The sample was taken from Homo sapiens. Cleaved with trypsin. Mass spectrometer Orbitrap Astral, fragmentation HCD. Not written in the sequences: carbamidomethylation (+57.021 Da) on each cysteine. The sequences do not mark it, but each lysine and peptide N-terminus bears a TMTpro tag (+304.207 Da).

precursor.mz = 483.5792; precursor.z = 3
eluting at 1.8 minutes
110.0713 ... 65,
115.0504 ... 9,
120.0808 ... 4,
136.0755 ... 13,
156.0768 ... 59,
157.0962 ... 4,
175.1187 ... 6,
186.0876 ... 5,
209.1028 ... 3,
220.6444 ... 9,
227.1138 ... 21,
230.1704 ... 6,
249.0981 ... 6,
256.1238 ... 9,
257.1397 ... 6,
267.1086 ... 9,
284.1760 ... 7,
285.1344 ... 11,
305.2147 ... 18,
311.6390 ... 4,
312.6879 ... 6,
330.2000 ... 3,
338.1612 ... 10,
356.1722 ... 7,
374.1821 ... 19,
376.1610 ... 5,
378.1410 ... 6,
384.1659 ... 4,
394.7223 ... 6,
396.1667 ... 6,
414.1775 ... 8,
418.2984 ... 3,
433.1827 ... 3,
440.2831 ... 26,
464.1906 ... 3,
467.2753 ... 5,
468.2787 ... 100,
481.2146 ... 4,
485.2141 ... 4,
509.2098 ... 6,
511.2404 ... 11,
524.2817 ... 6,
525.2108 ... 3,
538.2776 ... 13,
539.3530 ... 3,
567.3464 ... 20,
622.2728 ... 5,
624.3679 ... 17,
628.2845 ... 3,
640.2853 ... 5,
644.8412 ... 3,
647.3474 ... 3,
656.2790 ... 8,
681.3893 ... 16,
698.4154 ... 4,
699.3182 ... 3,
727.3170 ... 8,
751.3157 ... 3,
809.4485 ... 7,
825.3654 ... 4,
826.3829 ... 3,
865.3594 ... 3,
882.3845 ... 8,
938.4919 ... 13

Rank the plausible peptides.
YVGGQEHFAH (prob. 0.99)

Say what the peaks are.
156.0768 (y1), 227.1138 (y2), 374.1821 (y3), 511.2404 (y4), 256.1238 (y4++), 640.2853 (y5), 825.3654 (y7), 882.3845 (y8), 468.2787 (b1), 567.3464 (b2), 624.3679 (b3), 681.3893 (b4), 809.4485 (b5), 938.4919 (b6), 538.2776 (b7++), 209.1028 (y2-H2O), 356.1722 (y3-H2O), 622.2728 (y5-H2O), 311.6390 (y5-H2O++), 751.3157 (y6-NH3), 376.1610 (y6-NH3++), 865.3594 (y8-NH3), 433.1827 (y8-NH3++), 440.2831 (a1), 539.3530 (a2), 115.0504 (int. GG), 157.0962 (int. VG), 186.0876 (int. GQ), 249.0981 (int. EH-H2O), 257.1397 (int. HF-CO), 267.1086 (int. EH), 285.1344 (int. HF), 396.1667 (int. EHF-H2O), 414.1775 (int. EHF), 485.2141 (int. EHFA), 110.0713 (imm. H), 120.0808 (imm. F), 136.0755 (imm. Y), 305.2147 (tag ion)

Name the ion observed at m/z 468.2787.
m/z 468.2787 is due to b1, that is, the first residue (Y), charge 1+.

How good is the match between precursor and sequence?
The m/z calculates to 483.5796, so the error is -0.8 ppm.